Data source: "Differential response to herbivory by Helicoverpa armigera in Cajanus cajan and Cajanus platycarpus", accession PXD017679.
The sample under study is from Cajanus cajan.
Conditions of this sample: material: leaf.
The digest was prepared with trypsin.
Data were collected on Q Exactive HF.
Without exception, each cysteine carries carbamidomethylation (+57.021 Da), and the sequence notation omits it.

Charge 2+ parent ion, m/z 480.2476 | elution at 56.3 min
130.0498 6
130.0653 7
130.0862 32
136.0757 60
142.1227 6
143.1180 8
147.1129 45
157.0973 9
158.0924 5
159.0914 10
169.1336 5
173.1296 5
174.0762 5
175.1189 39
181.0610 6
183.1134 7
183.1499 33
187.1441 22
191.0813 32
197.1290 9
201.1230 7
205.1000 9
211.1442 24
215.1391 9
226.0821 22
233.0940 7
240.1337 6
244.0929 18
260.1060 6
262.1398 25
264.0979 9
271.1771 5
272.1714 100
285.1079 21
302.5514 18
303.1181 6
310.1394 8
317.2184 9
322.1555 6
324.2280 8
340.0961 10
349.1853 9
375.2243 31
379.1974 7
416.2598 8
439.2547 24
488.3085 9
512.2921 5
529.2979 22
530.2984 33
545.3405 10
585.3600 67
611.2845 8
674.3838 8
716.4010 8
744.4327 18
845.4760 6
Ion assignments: {"y1": 147.11, "y2": 262.14, "y3": 375.22, "y4": 488.31, "y5": 585.36, "y6": 716.40, "b2": 244.09, "y1-NH3": 130.09, "b2-H2O": 226.08, "int(PLL)": 324.23, "int(PLLD)": 439.25}
Call: ENMPLLDK
Certainty: 0.99
Modified residues: none
Theoretical neutral mass: 958.4794 Da
Explained intensity: 30%
From protein: Alpha-aminoadipic semialdehyde synthase (KK1_004060, A0A151SSQ2)
Taxon: Cajanus cajan